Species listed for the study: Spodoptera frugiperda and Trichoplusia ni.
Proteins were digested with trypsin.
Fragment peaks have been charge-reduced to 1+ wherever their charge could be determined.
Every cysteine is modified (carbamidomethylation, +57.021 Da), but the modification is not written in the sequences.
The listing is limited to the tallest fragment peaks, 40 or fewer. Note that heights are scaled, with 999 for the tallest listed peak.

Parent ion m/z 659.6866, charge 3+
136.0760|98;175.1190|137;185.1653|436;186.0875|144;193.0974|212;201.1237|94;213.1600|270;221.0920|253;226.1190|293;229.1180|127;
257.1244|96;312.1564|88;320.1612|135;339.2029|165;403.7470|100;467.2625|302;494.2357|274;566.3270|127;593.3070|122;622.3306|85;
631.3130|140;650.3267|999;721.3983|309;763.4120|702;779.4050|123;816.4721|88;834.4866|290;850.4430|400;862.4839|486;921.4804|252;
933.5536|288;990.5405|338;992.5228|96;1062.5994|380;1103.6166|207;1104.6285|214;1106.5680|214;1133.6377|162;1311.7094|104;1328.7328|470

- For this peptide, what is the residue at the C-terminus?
  It is arginine (R).

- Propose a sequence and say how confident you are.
  GYVETVPQLQVLGVGFDR (almost certain, 99%)

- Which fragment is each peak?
  136.08 (immonium Y); 175.12 (y1); 185.17 (internal-VL-CO); 193.10 (a2); 201.12 (internal-TV); 213.16 (internal-VL); 221.09 (b2); 226.12 (internal-PQ); 229.12 (internal-VE); 320.16 (b3); 339.20 (internal-PQL); 467.26 (internal-PQLQ); 494.24 (y4); 566.33 (internal-PQLQV); 593.31 (y5); 631.31 (b6-H2O); 650.33 (y6); 763.41 (y7); 862.48 (y8); 990.54 (y9); 1103.62 (y10); 1104.63 (y10 13C); 1311.71 (y12-NH3); 1328.73 (y12)

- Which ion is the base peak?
  That peak, m/z 650.3267, is y6: the last 6 residues (GVGFDR), charge 1+.

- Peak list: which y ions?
  y1, y4, y5, y6, y7, y8, y9, y10 and y12.

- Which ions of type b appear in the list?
  b2 and b3.